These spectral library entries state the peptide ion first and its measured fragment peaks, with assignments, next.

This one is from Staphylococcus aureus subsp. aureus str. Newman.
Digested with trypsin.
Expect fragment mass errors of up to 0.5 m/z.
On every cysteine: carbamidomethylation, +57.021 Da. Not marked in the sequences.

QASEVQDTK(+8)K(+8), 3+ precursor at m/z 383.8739
129.03  23
137.07  50 = y(1)-H2O
155.07  58 = y(1)
166.08  18
182.12  19
183.04  83 = b(2)-NH3
185.07  18
196.53  47
199.09  20
200.04  88 = b(2)
201.17  18
217.06  16
226.09  22
228.16  16
230.98  19
240.61  12
241.78  29
249.26  24 = b(5)-H2O++
251.06  30
254.12  30 = y(4)++
269.22  43 = b(3)-H2O
309.44  52
317.45  96
318.20  117 = y(5)++
325.68  123
361.21  133
366.05  316
367.73  345 = y(6)++
371.91  921
374.97  567
377.74  655 = p-H2O+++
398.17  223 = b(4)-H2O
432.29  48 = y(7)++
465.93  67
466.94  72
474.96  417
475.77  307
497.29  185 = b(5)-H2O
498.24  105
507.35  208 = y(4)
530.57  49
539.45  38
566.84  1000
567.95  26
611.32  15
618.34  37 = y(5)-NH3
620.35  14
625.32  15
635.37  79 = y(5)
650.36  75
666.54  17
678.38  11
740.38  32 = b(7)-H2O
841.43  13
Assignment confidence: 99%

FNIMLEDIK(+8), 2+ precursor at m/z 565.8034
201.29  11
217.08  51
228.15  17
229.22  11
234.17  13 = a(2)
245.09  72 = b(2)-NH3
262.13  498 = b(2)
267.30  16
268.19  76 = y(2)
284.30  16
298.24  19
330.33  18
347.24  40 = a(3)
375.26  257 = b(3)
383.34  60 = y(3)
384.92  23
393.22  26
398.11  26
413.20  168
435.40  28 = y(7)++
451.42  39
478.42  44
489.30  74 = b(4)-NH3
506.26  66 = b(4)
512.33  258 = y(4)
542.79  71
547.41  131
548.36  124
553.44  75
556.60  214
557.35  102
602.45  99 = b(5)-NH3
619.45  81 = b(5)
624.69  90
625.47  524 = y(5)
634.94  45
658.82  98
659.58  45
677.39  46
684.17  36
697.59  43
704.72  33
725.65  52
740.95  31
748.55  53 = b(6)
755.62  84
756.51  1000 = y(6)
757.22  27
813.54  19
845.75  17
846.56  19
863.56  112 = b(7)
868.69  95
869.60  770 = y(7)
870.20  47
901.65  22
902.62  24
916.72  28
957.71  18
958.95  21
959.74  21
976.75  49
983.68  40 = y(8)
994.54  25
Assignment confidence: 99%

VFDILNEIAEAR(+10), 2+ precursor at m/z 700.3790
247.13  57 = b(2)
256.11  104 = y(2)
328.26  61
346.24  39
362.16  237 = b(3)
376.19  47
385.23  174 = y(3)
429.29  49
438.34  60 = y(4)-H2O
447.30  236 = a(4)
456.25  412 = y(4)
472.50  59
475.17  196 = b(4)
484.31  98
489.34  77
528.35  130
546.38  60
560.37  98 = a(5)
568.39  67 = y(10)-H2O++
569.37  410 = y(5)
586.52  68
587.49  75
588.40  260 = b(5)
631.53  76
650.98  118 = y(11)++
655.22  94
678.20  158
679.23  362
680.38  84
682.49  328
685.48  127 = b(6)-NH3
691.47  137 = p-H2O++
744.57  61
762.06  48
763.76  56
795.65  164
811.52  68
812.47  985 = y(7)
813.32  85 = y(7) isotope
814.43  126 = b(7)-NH3
815.67  136
831.44  174 = b(7)
839.63  76
857.28  64
874.43  63
925.57  1000 = y(8)
927.53  134 = b(8)-NH3
934.60  105
935.86  102
936.66  260
942.63  72
944.61  264 = b(8)
957.40  76
992.84  67
998.66  39 = b(9)-NH3
999.88  40
1015.65  179 = b(9)
1038.73  206 = y(9)
1087.64  52
1144.73  113 = b(10)
1153.70  548 = y(10)
1184.71  162
1185.71  49
1215.83  69 = b(11)
Assignment confidence: 99%